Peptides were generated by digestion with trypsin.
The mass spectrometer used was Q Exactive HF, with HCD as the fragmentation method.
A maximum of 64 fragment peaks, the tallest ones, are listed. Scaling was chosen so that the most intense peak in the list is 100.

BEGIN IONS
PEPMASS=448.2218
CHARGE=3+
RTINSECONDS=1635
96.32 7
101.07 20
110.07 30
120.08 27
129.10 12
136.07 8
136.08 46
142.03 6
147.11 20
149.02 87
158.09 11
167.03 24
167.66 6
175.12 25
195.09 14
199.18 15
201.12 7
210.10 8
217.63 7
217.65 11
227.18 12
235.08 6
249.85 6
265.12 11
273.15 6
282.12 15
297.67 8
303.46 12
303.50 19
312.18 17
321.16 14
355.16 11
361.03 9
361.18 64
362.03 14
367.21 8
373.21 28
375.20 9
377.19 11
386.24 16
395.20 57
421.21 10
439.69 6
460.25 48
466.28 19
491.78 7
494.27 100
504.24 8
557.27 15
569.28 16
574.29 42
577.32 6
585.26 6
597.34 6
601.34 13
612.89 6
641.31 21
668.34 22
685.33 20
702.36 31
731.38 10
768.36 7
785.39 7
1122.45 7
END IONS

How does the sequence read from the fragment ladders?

Precursor m/z 448.2218, charge 3+, neutral mass 1341.644 Da.

Here is the y series, read from the C-terminus and starting from water plus a proton (19.018):
y1 175.12: +156.10 = R
y ion 361.18: +186.06 = a gap, perhaps W, or A + D, or E + G
y ion 460.25: +99.07 = V
y ion 574.29: +114.04 = N
y ion 702.36: +128.07 = Q
From the final y ion to the full peptide (MH+): 640.29 = a gap, not read here

b ions in order from the N-terminus, measured from a proton (1.007):
b2 195.09: +194.08 = a gap, perhaps G + H
b3 282.12: +87.03 = S
b4 395.20: +113.08 = L/I
b5 494.27: +99.07 = V
b6 641.31: +147.04 = M(+15.99)

These steps get as far as (194.08 Da)SLVM[Oxidation]QNV(186.06 Da)R, leaving the gaps open. L is written for L/I.

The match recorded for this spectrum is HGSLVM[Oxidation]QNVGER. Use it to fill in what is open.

- HG: calculated 194.080, observed 194.08
- GE: calculated 186.064, observed 186.06
The peptide's calculated mass is 1341.646 Da.

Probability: 99%
Fragment annotation: 101.07 = imm(Q) | 110.07 = imm(H) | 158.09 = y1-NH3 | 175.12 = y1 | 195.09 = b2 | 201.12 = int SL | 282.12 = b3 | 321.16 = b6++ | 361.18 = y3 | 367.21 = a4 | 377.19 = b4-H2O | 395.20 = b4 | 460.25 = y4 | 466.28 = a5 | 494.27 = b5 | 557.27 = y5-NH3 | 574.29 = y5 | 641.31 = b6 | 685.33 = y6-NH3 | 702.36 = y6 | 785.39 = y7-CH4SO